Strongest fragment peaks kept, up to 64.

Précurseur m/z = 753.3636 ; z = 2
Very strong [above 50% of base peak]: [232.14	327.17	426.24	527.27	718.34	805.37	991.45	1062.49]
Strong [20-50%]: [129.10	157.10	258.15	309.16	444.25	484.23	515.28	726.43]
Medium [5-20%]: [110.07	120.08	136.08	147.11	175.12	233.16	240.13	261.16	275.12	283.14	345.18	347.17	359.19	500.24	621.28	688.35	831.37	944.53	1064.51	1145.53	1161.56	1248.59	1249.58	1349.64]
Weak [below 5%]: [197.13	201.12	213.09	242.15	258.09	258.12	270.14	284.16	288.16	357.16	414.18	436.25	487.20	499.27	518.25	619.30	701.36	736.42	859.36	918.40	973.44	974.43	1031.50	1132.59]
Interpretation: [Carbamyl]-ITSVAWSPHHDGR (99%)
Calculated monoisotopic mass: 1504.7171 Da
Precursor mass error: -3.0 ppm
Bonds covered: 12 of 12
Protein match: Gem-associated protein 5 (GEMIN5, Q8TEQ6)
Peak annotations: 110.07 -> Imm-H; 129.10 -> a1; 157.10 -> b1; 175.12 -> y1; 232.14 -> y2; 240.13 -> b2-H2O; 258.15 -> b2; 270.14 -> internal TSV-H2O; 275.12 -> internal HH; 288.16 -> internal TSV; 327.17 -> b3-H2O; 345.18 -> b3; 347.17 -> y3; 359.19 -> internal TSVA; 426.24 -> b4-H2O; 444.25 -> b4; 484.23 -> y4; 487.20 -> internal PHHD; 515.28 -> b5; 621.28 -> y5; 701.36 -> b6; 718.34 -> y6; 805.37 -> y7; 973.44 -> y8-H2O; 974.43 -> y8-NH3; 991.45 -> y8; 1062.49 -> y9; 1161.56 -> y10; 1248.59 -> y11; 1349.64 -> y12

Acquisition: The biological material was derived from Homo sapiens. Conditions of this sample: strain: HEK293T; material: cells; method: Q Exactive, data-dependent MS/MS. Proteolysis was carried out with trypsin. Note that fragmentation was by HCD.